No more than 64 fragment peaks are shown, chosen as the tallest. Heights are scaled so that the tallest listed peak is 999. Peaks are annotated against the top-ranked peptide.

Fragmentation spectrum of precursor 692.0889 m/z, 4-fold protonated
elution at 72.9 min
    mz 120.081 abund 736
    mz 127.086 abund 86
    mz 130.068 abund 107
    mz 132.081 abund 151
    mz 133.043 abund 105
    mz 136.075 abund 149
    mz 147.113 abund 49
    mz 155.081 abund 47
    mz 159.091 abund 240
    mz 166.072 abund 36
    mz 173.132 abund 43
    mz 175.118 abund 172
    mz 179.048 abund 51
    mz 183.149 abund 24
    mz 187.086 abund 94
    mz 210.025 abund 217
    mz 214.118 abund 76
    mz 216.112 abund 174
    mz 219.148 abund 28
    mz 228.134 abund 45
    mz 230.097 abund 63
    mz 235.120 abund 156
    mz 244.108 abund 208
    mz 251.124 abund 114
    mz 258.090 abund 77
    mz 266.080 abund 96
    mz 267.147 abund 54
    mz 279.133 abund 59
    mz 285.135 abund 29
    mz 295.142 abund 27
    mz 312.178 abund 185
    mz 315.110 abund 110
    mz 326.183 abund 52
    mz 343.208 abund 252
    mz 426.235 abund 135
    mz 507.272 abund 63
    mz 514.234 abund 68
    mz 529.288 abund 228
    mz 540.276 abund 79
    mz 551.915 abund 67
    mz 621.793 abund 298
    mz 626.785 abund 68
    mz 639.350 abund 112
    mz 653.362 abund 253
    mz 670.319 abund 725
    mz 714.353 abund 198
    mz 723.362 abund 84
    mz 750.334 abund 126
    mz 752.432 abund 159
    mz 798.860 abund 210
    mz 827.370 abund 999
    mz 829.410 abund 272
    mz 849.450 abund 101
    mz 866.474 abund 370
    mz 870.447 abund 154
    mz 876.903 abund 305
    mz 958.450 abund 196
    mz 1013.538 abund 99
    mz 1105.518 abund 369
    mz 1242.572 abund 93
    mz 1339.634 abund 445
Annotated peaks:
ion	m/z
y_1 +R	175.118
y_3 +PA	343.208
y_4 +W	529.288
y_6 +HY	829.410
y_7 +E	958.450
y_8 +F	1105.518
y_9 +H	1242.572
y_9^2+	621.793
y_10 +P	1339.634
y_10^2+	670.319
y_11^2+ +C[+57.0215]	750.334
y_12^2+ +P	798.860
y_13^2+ +G	827.370
y_13^3+	551.915
y_14^2+ +V	876.903
b_4	426.235
b_6 +LN	653.362
b_7 +V	752.432
b_8 +N	866.474
b_9 +F	1013.538
y_3-NH3	326.183
b_8-NH3	849.450
a_2	183.149
int. GP-CO	127.086
int. GP	155.081
int. NV	214.118
int. LN	228.134
int. PC[+57.0215]-CO	230.097
int. PH	235.120
int. PC[+57.0215]	258.090
int. HF	285.135
int. GPC[+57.0215]	315.110
int. PSQLN	540.276
imm. F	120.081
imm. C(cam)	133.043
imm. Y	136.075
imm. W	159.091
ID: IPSQLNVNFVGPC[+57.0215]PHFEHYWPAR (0.98)
PTMs: carbamidomethylation on C13; Formula: C129H181N35O32S; Monoisotopic mass: 2764.3333 Da; Error: -2.4 ppm; Backbone bonds with an ion: 16 of 22; Protein: Peroxisomal carnitine O-octanoyltransferase (Crot, Q9DC50); Measured neutral mass: 2764.326 Da

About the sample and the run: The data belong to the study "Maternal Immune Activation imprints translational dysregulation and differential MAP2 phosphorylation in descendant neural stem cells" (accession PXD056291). The sample was taken from Mus musculus. Experimental condition: material: neural stem cell line from fetal forebrain. Cleavage enzyme: trypsin. The instrument in this experiment was Q Exactive.